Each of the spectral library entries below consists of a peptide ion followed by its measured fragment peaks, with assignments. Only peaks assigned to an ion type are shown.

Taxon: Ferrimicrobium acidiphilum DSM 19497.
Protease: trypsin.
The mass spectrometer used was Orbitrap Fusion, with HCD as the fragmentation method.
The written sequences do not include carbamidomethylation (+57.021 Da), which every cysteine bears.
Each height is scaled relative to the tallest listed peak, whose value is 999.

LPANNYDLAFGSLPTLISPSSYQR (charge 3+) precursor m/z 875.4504
171.112 26 int(PT-CO)
181.096 69 int(PT-H2O)
199.107 53 int(PT)
294.181 91 int(LPT-H2O)
312.191 73 int(LPT)
369.182 31 y6 2+
425.276 59 int(LPTL)
512.309 38 int(PTLIS)
615.829 29 y11-H2O 2+
624.834 295 y11 2+
640.306 17 y5
673.328 16 b6
675.274 35 int(PANNYD)
681.371 20 y12 2+
737.359 441 y6
771.334 26 b7-NH3
788.359 61 b7
824.391 709 y7
884.422 24 b8-NH3
901.444 88 b8
937.475 541 y8
944.487 22 a9
954.465 28 b9-H2O
955.454 71 b9-NH3
972.480 355 b9
1050.559 108 y9
1119.550 68 b10
1151.606 101 y10
1176.570 46 b11
1230.647 71 y11-H2O
1245.592 391 b12-H2O
1248.660 999 y11
1263.603 111 b12
1348.688 17 a13
1358.672 124 b13-H2O
1359.675 151 b13-H2O iso1
1376.687 212 b13
1505.808 15 y14
1556.784 20 b15-H2O
1557.781 30 b15-H2O iso1
Estimated probability: 0.90
Alternative assignments: PLANNYDLAFGSLPTLISPSSYQR (prob. 0.05)

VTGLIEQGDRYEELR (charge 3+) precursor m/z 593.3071
173.128 142 a2
201.123 65 b2
227.175 27 int(LI)
240.134 49 b3-H2O
258.146 32 b3
288.203 44 y2
583.282 80 y9 2+
587.307 30 precursor-H2O 3+
647.807 181 y10 2+
681.329 52 b12 2+
704.349 341 y11 2+
760.877 197 y12 2+
789.401 999 y13 2+
830.920 25 y14-H2O 2+
839.924 521 y14 2+
Estimated probability: 0.99